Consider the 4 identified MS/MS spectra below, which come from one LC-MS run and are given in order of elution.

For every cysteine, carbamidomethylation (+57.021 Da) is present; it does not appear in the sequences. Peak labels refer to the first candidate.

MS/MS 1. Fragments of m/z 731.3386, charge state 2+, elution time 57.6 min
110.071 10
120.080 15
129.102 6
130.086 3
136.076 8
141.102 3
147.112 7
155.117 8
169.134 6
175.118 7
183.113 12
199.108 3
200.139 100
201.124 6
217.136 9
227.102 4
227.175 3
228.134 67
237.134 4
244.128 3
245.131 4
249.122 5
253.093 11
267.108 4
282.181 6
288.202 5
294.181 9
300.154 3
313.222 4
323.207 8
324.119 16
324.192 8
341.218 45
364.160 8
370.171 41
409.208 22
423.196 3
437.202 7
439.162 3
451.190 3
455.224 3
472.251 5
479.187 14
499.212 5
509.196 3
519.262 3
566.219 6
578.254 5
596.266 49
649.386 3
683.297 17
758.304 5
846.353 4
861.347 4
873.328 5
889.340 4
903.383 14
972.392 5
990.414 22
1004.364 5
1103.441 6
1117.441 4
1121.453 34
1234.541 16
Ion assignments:
370.17  y3
499.21  y4
596.27  y5
683.30  y6
846.35  y7
903.38  y8
990.41  y9
1121.45  y10
1234.54  y11
228.13  b2
341.22  b3
578.25  y5-H2O
1103.44  y10-H2O
323.21  b3-H2O
324.19  b3-NH3
200.14  a2
313.22  a3
199.11  int PE-CO
217.14  int IM-CO
227.10  int PE
227.18  int LI
245.13  int IM
253.09  int HD
267.11  int EH
364.16  int PEH
439.16  int MSGY
451.19  int SPEH
479.19  int PEHD
110.07  immonium H
136.08  immonium Y
Candidate sequences: {"NLIMSGYSPEHDV": 0.99}

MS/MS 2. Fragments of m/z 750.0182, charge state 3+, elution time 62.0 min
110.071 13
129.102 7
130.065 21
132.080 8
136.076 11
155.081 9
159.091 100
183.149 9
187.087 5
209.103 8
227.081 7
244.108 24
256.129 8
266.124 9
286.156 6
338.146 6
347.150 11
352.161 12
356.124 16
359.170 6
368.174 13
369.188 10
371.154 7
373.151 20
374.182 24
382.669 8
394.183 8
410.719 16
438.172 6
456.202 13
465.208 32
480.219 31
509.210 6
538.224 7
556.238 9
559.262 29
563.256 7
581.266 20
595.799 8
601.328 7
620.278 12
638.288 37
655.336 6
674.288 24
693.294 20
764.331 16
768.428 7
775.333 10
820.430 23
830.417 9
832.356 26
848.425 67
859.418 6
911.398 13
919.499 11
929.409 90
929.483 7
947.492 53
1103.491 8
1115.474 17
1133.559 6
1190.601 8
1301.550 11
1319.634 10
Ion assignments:
374.18  y3
559.26  y5
674.29  y6
775.33  y7
832.36  y8
929.41  y9
465.21  y9(2+)
1115.47  y11
1301.55  y12
352.16  b3
480.22  b4
581.27  b5
638.29  b6
368.17  b7(2+)
848.43  b8
947.49  b9
1190.60  b11
595.80  b11(2+)
1319.63  b12
911.40  y9-H2O
456.20  y9-H2O(2+)
563.26  b5-H2O
620.28  b6-H2O
359.17  b7-H2O(2+)
830.42  b8-H2O
929.48  b9-H2O
820.43  a8
919.50  a9
155.08  int GP
209.10  int HA
244.11  int WG
256.13  int TGP
266.12  int HQ
286.16  int VW
371.15  int PGTN[+0.9840]
373.15  int WGE
394.18  int GQHA
438.17  int N[+0.9840]GQH
556.24  int PGTN[+0.9840]GQ
110.07  immonium H
159.09  immonium W
Candidate sequences: {"VDHQTGPIVWGEPGTN[+0.9840]GQHAF": 0.99}

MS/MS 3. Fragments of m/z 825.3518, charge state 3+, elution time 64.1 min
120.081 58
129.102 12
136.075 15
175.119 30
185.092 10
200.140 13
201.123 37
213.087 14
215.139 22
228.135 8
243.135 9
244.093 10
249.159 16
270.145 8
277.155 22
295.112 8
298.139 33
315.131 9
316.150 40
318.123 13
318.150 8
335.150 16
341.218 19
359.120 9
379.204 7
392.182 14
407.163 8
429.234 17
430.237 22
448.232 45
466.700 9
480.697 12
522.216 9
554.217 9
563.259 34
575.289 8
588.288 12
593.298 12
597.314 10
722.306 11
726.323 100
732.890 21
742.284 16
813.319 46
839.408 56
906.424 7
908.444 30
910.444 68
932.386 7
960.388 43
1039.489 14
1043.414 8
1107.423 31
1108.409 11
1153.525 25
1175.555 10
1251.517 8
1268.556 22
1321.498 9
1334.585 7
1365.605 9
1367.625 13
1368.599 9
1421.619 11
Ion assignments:
175.12  y1
335.15  y2
448.23  y3
563.26  y4
726.32  y5
839.41  y6
910.44  y7
1039.49  y8
1153.53  y9
1268.56  y10
1367.63  y11
243.14  b2
742.28  b6
813.32  b7
407.16  b7(2+)
960.39  b8
480.70  b8(2+)
1107.42  b9
554.22  b9(2+)
318.12  y2-NH3
215.14  a2
932.39  a8
244.09  int NE
249.16  int IY-CO
277.16  int IY
295.11  int FM[+15.9949]
315.13  int NEA
359.12  int DNE
392.18  int IYD
120.08  immonium F
136.08  immonium Y
Candidate sequences: {"LEHSDCAFM[+15.9949]VDNEAIYDICR": 0.99}

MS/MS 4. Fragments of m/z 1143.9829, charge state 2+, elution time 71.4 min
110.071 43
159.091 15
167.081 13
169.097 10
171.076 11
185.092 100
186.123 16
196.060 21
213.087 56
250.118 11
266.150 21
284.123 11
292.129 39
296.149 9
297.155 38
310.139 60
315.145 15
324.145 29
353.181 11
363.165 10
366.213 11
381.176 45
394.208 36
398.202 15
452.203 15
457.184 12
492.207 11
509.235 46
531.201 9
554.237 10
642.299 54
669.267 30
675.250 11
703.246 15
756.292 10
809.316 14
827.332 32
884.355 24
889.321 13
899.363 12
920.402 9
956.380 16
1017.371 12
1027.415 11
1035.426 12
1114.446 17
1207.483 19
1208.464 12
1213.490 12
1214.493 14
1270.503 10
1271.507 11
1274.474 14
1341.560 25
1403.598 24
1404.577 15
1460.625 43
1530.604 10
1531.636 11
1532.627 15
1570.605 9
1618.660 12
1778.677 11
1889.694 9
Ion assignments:
642.30  y5
920.40  y7
1035.43  y8
1207.48  y10
1403.60  y12
1460.63  y13
213.09  b2
310.14  b3
381.18  b4
509.24  b5
669.27  b6
756.29  b7
827.33  b8
884.36  b9
292.13  b3-H2O
363.17  b4-H2O
492.21  b5-NH3
809.32  b8-H2O
185.09  a2
353.18  a4
169.10  int PA
266.15  int PPA
296.15  int HW-CO
297.16  int PAQ
315.15  int WQ
324.15  int HW
394.21  int PPAQ
452.20  int HWQ
457.18  int PAQC
531.20  int DMFH
554.24  int PPAQC
110.07  immonium H
159.09  immonium W
Candidate sequences: {"DPPAQCSAGPVGDDMFHWQAT": 0.99}

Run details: The material is from Homo sapiens. Fragmentation used: HCD.